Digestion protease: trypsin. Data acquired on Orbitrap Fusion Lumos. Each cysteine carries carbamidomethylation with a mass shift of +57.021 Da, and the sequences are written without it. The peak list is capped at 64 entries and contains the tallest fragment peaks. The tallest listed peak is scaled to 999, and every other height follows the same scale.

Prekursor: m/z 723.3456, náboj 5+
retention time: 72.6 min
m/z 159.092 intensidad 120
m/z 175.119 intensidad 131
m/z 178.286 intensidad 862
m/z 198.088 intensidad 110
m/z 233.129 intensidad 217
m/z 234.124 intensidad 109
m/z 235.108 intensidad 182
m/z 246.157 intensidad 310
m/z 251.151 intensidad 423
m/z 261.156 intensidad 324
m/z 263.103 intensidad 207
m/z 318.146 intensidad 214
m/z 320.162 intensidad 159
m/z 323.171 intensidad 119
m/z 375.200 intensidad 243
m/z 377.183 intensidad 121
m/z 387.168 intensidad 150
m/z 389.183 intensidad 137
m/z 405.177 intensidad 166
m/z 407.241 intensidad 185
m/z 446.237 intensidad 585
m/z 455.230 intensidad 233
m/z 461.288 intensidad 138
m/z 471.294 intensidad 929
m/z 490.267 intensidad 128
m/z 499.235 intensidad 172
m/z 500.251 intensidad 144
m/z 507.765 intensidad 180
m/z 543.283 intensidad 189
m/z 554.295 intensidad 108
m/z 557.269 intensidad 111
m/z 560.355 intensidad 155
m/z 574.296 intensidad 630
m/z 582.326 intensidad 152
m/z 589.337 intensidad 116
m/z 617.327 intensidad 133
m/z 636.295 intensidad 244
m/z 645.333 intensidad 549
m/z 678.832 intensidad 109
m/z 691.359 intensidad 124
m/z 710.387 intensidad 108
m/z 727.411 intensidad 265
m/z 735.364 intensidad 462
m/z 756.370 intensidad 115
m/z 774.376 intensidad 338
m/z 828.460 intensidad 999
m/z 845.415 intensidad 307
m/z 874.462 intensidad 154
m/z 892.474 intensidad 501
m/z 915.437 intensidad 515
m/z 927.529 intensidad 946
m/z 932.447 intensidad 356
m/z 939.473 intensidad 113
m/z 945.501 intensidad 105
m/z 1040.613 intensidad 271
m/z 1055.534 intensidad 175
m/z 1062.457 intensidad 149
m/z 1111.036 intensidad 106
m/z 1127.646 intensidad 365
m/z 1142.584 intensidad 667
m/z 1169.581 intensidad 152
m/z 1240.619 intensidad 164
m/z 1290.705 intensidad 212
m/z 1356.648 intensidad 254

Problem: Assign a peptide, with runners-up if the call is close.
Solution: LHPLVCTAYNADFDGDQM(ox)AVHVPLSAEAQAEAR, probability 0.99

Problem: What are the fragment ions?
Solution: {"1142.58": "y11", "574.30": "y5", "446.24": "y4", "645.33": "y6", "892.47": "b8", "251.15": "b2", "932.45": "y9", "774.38": "y7", "246.16": "y2", "845.42": "y8", "375.20": "y3", "407.24": "AVHV internal", "1055.53": "b9", "1240.62": "b11", "560.36": "b5", "874.46": "b8-H2O", "1169.58": "b10", "461.29": "b4", "175.12": "y1", "323.17": "y6++", "756.37": "y7-H2O", "557.27": "y5-NH3"}

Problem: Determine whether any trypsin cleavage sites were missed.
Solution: There are none.